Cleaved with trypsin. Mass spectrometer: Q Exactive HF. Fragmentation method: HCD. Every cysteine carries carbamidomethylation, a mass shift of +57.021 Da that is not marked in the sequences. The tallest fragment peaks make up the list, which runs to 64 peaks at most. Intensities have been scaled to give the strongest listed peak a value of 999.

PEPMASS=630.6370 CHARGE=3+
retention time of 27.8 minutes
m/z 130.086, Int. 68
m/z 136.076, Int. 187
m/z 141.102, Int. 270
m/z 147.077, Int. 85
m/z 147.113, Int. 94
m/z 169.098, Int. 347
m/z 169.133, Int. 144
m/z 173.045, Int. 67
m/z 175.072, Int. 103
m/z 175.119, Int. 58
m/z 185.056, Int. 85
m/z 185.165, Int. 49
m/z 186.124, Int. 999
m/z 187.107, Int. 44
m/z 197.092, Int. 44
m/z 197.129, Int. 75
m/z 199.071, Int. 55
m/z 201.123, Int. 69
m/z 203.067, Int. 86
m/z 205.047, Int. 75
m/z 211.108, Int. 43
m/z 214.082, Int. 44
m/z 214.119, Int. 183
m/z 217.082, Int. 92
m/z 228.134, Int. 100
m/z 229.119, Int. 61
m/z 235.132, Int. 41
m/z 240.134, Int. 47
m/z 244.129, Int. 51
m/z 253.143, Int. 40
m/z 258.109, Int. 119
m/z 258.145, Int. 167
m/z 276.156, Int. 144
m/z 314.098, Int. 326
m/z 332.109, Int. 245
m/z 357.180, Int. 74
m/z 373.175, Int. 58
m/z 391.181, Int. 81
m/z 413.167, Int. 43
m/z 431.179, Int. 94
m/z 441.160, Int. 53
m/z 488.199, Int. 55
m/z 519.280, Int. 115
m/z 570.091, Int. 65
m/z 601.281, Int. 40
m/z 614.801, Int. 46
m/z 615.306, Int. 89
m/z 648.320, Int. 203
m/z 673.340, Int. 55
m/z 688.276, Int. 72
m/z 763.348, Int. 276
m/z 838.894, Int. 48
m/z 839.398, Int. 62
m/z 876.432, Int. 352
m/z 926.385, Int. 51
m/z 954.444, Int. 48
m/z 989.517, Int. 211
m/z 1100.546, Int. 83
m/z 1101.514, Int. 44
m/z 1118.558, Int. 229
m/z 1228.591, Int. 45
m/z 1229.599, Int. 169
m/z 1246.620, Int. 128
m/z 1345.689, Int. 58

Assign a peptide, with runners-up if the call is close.
NVDSEVQEIIDEKDEK
ID confidence: 99%

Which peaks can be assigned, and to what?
{"y(1)": 147.113, "y(2)": 276.156, "y(3)": 391.181, "y(4)": 519.280, "y(5)": 648.320, "y(6)": 763.348, "y(7)": 876.432, "y(8)": 989.517, "y(9)": 1118.558, "y(10)": 1246.620, "y(11)": 1345.689, "y(11)(2+)": 673.340, "y(14)(2+)": 838.894, "b(2)": 214.119, "y(1)-NH3": 130.086, "y(2)-H2O": 258.145, "y(3)-H2O": 373.175, "y(9)-H2O": 1100.546, "y(10)-NH3": 1229.599, "y(10)-H2O(2+)": 614.801, "y(10)-NH3(2+)": 615.306, "b(2)-NH3": 197.092, "a(2)": 186.124, "internal DS-CO": 175.072, "internal DS-H2O": 185.056, "internal SE-H2O": 199.071, "internal EV-CO": 201.123, "internal DS": 203.067, "internal EV-H2O": 211.108, "internal SE": 217.082, "internal VQ": 228.134, "internal EV": 229.119, "internal KD": 244.129, "internal QE": 258.109, "internal DSE-H2O": 314.098, "internal DSE": 332.109, "internal EVQ": 357.180, "internal VDSE": 431.179, "internal DEKD": 488.199, "y(14)(2+) iso1": 839.398}